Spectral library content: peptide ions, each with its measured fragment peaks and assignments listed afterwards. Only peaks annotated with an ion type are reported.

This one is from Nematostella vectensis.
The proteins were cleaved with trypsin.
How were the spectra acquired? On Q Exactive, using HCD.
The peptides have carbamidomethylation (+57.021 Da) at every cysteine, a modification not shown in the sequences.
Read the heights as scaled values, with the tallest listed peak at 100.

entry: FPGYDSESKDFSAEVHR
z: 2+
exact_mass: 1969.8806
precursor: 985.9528
mz: [136.076,175.120,217.134,245.130,312.179,318.146,411.246,433.173,580.242,698.354,753.848,845.431,863.892,912.414,960.463,976.940,977.454,1126.482,1175.593,1391.675,1506.699,1726.779]
intensity: [17,81,24,20,19,14,23,20,28,26,16,57,28,69,52,27,100,19,51,27,19,25]
annotation: ["immonium Y","y1+","a2+","b2+","y2+","int. PGY","y3+","int. PGYD","b5+","y6+","y13++","y7+","y15++","y16++","y8+","parent-H2O++","parent-NH3++","b10+","y10+","y12+","y13+","y15+"]
P(correct): 99%

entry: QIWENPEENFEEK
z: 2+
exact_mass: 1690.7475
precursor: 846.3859
mz: [120.081,129.103,147.113,159.092,214.156,224.140,242.151,276.156,316.131,411.205,430.173,666.311,837.379,1021.450,1135.491,1264.543,1450.619,1451.615]
intensity: [30,34,15,78,100,23,43,15,25,23,16,16,28,85,37,22,38,38]
annotation: ["immonium F","y1-H2O+","y1+","immonium W","a2+","b2-H2O+","b2+","y2+","int. WE","b3-NH3+","int. WEN","y5+","parent-H2O++","y8+","y9+","y10+","y11+","y11+ 13C"]
P(correct): 99%

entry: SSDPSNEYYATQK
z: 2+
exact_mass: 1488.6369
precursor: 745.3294
mz: [129.103,130.087,136.076,147.077,147.113,157.061,157.098,175.072,185.093,213.088,230.114,257.162,258.145,272.088,275.172,281.125,290.099,299.137,376.220,428.181,429.248,447.258,591.781,592.269,600.782,610.323,773.385,902.426,1016.474,1103.503,1200.558]
intensity: [33,14,17,23,35,45,21,25,44,16,11,11,24,63,20,12,24,14,45,20,11,45,11,19,100,47,54,30,43,49,63]
annotation: ["y1-H2O+","y1-NH3+","immonium Y","a2+","y1+","b2-H2O+","int. PS-CO","b2+","int. PS","int. DP","int. TQ","y2-H2O+","y2-NH3+","b3-H2O+","y2+","int. PSN-H2O","b3+","int. PSN","y3+","int. PSNE","y4-H2O+","y4+","y10-H2O++","y10-NH3++","y10++","y5+","y6+","y7+","y8+","y9+","y10+"]
P(correct): 99%

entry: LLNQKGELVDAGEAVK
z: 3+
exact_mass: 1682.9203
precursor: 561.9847
mz: [129.103,130.086,147.113,185.166,199.181,213.160,227.176,229.156,243.109,246.182,258.109,317.220,503.284,574.322,608.332,689.349,729.386,783.437,785.930,788.415,896.523,1087.566]
intensity: [65,15,27,100,92,27,25,21,15,16,13,16,23,31,13,81,15,23,10,22,17,19]
annotation: ["y1-H2O+","y1-NH3+","y1+","int. LV-CO","a2+","int. LV","b2+","y2-NH3+","int. NQ","y2+","int. AGE","y3+","y5+","y6+","y12++","y7+","y14++","b7+","y15++","y8+","b8+","y11+"]
P(correct): 99%